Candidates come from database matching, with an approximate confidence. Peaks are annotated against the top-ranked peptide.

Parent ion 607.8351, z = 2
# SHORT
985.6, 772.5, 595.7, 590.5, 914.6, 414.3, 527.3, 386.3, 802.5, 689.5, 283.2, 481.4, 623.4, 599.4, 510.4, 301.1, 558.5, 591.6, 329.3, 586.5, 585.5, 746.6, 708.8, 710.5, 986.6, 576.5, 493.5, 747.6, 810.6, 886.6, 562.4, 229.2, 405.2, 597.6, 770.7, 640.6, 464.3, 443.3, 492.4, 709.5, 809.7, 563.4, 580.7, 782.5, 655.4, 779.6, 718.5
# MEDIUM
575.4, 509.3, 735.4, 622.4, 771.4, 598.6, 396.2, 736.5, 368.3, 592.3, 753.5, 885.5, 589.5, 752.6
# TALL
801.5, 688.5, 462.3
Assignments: 283.2 b3-H2O; 301.1 b3; 386.3 a4; 396.2 b4-H2O; 405.2 y3; 414.3 b4; 462.3 y4; 509.3 b5-H2O; 527.3 b5; 575.4 y5; 576.5 y5 13C; 622.4 b6-H2O; 640.6 b6; 688.5 y6; 689.5 y6 13C; 735.4 b7-H2O; 753.5 b7; 801.5 y7; 802.5 y7 13C; 810.6 b8; 914.6 y8
Matches:
1) EGNIILIGEEK - 99%
Modified residues: none | Molecular formula: C53H91N13O19 | Mass error: +0.2 ppm | Bonds covered: 6 of 10 | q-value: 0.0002 | Organism: Clostridioides difficile | Neutral mass: 1213.656 Da

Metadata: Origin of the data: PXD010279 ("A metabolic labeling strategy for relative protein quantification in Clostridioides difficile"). Sample source (organism): Clostridioides difficile 630. The sample: strain: 630Δerm; material: cells; extract: cytosolic protein fraction; medium: brain heart infusion (BHI) complex medium; time: late exponential phase; internal standard: 15N-labelled cells grown on 15N-CDCM. Protease for the digest: trypsin. Which instrument and fragmentation? LTQ Orbitrap Velos and CID. Expect fragment mass errors of up to 0.5 m/z.